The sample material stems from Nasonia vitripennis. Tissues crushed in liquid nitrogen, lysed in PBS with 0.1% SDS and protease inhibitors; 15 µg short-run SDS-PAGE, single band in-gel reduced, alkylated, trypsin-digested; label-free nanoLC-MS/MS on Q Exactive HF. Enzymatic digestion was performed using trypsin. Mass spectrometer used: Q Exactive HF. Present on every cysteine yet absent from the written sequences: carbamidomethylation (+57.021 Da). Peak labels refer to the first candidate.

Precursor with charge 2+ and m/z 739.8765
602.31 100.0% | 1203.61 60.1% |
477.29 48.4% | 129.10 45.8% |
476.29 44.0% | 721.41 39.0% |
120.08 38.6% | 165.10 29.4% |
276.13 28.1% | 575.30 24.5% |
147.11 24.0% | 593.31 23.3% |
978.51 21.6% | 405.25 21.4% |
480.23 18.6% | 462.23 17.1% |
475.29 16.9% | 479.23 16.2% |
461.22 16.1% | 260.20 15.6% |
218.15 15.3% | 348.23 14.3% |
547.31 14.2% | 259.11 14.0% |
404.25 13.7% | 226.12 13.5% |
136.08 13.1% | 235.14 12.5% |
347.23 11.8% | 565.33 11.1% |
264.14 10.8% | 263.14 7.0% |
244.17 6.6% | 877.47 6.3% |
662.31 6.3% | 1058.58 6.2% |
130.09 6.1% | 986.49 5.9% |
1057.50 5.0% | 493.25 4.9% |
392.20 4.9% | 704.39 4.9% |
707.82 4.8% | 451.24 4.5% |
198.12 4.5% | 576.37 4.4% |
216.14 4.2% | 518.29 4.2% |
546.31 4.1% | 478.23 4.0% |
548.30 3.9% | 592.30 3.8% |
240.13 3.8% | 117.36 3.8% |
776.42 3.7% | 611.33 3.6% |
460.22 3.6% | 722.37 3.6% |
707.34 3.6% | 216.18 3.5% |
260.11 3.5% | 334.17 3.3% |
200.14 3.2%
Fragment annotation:
147.11  y1 +K
218.15  y2 +A
776.42  y7
877.47  y8 +T
978.51  y9 +T
1203.61  y11 +PQ
602.31  y11^2
276.13  b2 +FQ
129.10  y1-H2O
130.09  y1-NH3
200.14  y2-H2O
593.31  y11-H2O^2
259.11  b2-NH3
120.08  immonium F
Proposed peptides:
- FQPQTTSDKVEAK (confident, 98%)
Chemical formula: C64H103N17O23
Calculated mass: 1477.7413 Da
Error: -1.9 ppm
Explained intensity: 42%
Bond coverage: 6 of 12
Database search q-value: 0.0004
Stretches of unproven order: F1-Q2, P3-Q4, S7-E11